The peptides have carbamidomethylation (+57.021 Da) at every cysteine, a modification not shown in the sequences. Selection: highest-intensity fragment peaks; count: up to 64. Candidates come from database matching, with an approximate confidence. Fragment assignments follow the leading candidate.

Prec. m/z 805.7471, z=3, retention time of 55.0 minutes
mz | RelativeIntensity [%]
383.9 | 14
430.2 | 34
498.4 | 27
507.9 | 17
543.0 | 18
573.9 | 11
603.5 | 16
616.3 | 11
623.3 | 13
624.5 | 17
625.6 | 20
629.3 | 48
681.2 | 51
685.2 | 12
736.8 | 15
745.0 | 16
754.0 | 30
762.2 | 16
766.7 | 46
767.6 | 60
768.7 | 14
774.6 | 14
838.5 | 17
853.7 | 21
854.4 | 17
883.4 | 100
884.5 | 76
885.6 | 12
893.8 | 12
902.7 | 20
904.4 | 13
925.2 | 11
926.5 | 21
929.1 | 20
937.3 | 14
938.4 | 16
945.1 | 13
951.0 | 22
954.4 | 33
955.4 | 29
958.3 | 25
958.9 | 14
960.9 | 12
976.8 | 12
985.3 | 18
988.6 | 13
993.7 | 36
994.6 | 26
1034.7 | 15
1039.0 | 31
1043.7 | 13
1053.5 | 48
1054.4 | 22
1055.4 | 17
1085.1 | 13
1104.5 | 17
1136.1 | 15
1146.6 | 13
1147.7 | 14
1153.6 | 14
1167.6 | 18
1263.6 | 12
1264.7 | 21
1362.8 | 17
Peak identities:
430.2  y4
629.3  y6
954.4  y9
1053.5  y10
766.7  y15²⁺
883.4  b7
1263.6  b11
1362.8  b12
993.7  b18²⁺
1146.6  b10-H2O
623.3  b5-NH3 or b11-H2O²⁺
1054.4  y10 M+1
Call: (+27.99)-NILDRQDPPSVVVTSHQAPGEK
Probability: 30%
Runners-up: -
Precursor neutral mass: 2414.219 Da

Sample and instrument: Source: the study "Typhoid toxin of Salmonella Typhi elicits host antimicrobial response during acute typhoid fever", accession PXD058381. Species: Homo sapiens. Plasma proteomics of human participants challenged with wild-type toxigenic or toxin-negative Salmonella Typhi, compared with uninfected baseline samples. The study asks which host proteins are released in response to typhoid toxin during bacteraemia. Experimental condition: material: blood plasma, immunodepleted of 14 abundant proteins. Peptides were produced with trypsin as the protease. Measured on LTQ Orbitrap Elite (CID). Low-resolution MS/MS; allow 0.5 m/z on fragment masses.